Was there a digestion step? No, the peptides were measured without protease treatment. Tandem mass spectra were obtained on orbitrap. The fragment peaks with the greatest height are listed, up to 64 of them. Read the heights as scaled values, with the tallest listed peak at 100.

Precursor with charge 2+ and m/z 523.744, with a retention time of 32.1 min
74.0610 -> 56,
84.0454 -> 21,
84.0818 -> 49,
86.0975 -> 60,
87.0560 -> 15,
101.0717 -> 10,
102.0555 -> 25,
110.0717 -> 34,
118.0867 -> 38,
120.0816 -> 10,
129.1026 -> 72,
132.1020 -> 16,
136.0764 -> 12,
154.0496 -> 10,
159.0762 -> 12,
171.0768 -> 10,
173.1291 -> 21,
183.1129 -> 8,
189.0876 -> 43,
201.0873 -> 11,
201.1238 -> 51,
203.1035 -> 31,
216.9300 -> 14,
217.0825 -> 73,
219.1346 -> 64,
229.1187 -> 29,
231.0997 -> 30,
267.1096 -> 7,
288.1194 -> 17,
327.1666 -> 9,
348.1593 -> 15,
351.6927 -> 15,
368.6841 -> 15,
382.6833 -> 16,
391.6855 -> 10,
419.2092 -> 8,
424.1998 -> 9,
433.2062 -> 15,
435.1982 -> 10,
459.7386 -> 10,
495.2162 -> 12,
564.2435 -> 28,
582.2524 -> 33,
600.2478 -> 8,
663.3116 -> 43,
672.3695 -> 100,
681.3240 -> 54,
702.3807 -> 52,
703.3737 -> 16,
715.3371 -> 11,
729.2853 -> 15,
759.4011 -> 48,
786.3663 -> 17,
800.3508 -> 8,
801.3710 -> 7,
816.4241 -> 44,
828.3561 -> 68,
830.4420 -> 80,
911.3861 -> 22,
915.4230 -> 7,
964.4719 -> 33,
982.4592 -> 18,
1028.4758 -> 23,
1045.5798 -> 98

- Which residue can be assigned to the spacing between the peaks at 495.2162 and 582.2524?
  The gap comes to 87.0362. The residue that fits is serine (S), residue mass 87.0320.

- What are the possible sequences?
  VEEHSVM(ox)TV
Certainty: 0.99
Alternatives: -

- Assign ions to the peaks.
  118.0867 y1; 219.1346 y2; 229.1187 b2; 495.2162 b4; 582.2524 b5; 681.3240 b6; 828.3561 b7; 348.1593 y3-H2O; 564.2435 b5-H2O; 663.3116 b6-H2O; 911.3861 b8-H2O; 201.1238 a2; 74.0610 immonium T; 84.0454 immonium E-H2O; 102.0555 immonium E; 110.0717 immonium H

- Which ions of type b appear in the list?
  b2, b4, b5, b6 and b7.